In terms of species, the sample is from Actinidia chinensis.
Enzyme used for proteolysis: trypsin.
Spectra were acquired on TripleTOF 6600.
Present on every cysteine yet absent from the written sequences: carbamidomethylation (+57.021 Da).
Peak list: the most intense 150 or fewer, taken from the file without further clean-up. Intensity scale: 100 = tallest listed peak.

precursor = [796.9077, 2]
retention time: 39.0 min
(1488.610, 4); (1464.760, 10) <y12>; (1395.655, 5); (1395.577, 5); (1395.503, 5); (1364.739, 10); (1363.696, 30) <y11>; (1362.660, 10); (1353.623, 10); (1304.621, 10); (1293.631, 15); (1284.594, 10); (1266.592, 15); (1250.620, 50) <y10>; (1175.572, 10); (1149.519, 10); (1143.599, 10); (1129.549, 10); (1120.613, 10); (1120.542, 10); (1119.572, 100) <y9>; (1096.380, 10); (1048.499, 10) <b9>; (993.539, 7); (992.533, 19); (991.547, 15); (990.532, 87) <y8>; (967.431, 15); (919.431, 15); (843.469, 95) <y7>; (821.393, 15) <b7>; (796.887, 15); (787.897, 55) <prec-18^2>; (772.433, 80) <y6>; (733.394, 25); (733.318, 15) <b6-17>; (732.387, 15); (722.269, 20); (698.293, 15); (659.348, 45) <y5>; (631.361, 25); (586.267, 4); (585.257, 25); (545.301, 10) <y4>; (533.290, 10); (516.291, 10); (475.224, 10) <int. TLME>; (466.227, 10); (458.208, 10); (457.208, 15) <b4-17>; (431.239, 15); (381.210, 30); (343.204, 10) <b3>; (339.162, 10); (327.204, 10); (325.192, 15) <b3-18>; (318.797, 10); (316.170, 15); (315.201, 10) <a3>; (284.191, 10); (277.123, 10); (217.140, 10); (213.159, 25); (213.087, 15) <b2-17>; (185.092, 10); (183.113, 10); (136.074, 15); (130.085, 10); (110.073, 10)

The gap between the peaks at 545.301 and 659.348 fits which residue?
A gap of 114.047 fits asparagine (N), residue mass 114.043.

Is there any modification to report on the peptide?
None to report.

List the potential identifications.
QTLMEFALNEQLR [99%]